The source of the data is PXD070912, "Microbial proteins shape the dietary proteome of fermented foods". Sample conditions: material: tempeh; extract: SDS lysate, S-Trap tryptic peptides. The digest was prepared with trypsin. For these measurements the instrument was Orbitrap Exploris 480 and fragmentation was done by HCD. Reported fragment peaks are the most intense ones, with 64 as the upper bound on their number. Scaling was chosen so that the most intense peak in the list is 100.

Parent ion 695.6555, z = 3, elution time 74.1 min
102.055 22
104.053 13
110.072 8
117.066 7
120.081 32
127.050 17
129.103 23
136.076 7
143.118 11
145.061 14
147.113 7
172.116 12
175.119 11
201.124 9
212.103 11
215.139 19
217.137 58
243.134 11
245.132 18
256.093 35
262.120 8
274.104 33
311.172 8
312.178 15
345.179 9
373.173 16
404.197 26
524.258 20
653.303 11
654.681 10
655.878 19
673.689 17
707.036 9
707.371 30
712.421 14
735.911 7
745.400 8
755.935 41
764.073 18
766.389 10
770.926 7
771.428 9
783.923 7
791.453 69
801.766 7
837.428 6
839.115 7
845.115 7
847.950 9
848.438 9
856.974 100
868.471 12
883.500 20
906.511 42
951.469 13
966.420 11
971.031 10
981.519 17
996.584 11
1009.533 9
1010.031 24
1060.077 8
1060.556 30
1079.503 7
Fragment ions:
175.119: y(1)
312.178: y(2)
524.258: y(4)
653.303: y(5)
766.389: y(6)
837.428: y(7)
951.469: y(8)
262.120: b(2)
102.055: immonium E
110.072: immonium H
120.081: immonium F
Match: FNEC(+57.02)QLN(+0.98)NLNALEPDHR (confidence 40%); FNEC(+57.02)QLNN(+0.98)LNALEPDHR (confidence 30%); FNEC(+57.02)Q(+0.98)LNNLNALEPDHR (confidence 10%)
The fragments leave the site open.